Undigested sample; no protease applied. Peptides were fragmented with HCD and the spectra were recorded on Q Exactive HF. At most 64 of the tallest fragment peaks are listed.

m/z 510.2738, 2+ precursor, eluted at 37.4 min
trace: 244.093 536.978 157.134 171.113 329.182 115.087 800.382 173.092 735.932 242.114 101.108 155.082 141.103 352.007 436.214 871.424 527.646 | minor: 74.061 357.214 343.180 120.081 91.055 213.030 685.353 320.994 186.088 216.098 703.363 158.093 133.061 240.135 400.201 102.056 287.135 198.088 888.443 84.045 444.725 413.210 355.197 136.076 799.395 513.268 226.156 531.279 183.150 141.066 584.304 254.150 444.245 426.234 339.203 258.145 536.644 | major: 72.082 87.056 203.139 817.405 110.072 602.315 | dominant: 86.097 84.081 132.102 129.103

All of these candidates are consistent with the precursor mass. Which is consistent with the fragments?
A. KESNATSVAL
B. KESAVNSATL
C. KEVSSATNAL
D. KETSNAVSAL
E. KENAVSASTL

KEVSSATNAL, option C. The number of matched b and y ions is 6 for A, 4 for B, 11 for C, 6 for D and 4 for E.

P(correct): 0.99
Marked peaks: 72.082 = immonium V, 74.061 = immonium T, 84.045 = immonium E-18, 84.081 = immonium K-17, 86.097 = immonium L/I, 87.056 = immonium N, 101.108 = a1, 102.056 = immonium E, 132.102 = y1, 155.082 = AT-18 internal, 158.093 = NA-28 internal, 173.092 = AT internal, 186.088 = NA internal, 198.088 = TN-18 internal, 203.139 = y2, 216.098 = TN internal, 240.135 = b2-18, 258.145 = b2, 287.135 = ATN internal, 339.203 = b3-18, 343.180 = b7-18(2+), 357.214 = b3, 400.201 = b8-18(2+), 426.234 = b4-18, 436.214 = b9-17(2+), 444.245 = b4, 444.725 = b9(2+), 513.268 = b5-18, 531.279 = b5, 584.304 = b6-18, 602.315 = b6, 685.353 = b7-18, 703.363 = b7, 799.395 = b8-18, 800.382 = b8-17, 817.405 = b8, 871.424 = b9-17, 888.443 = b9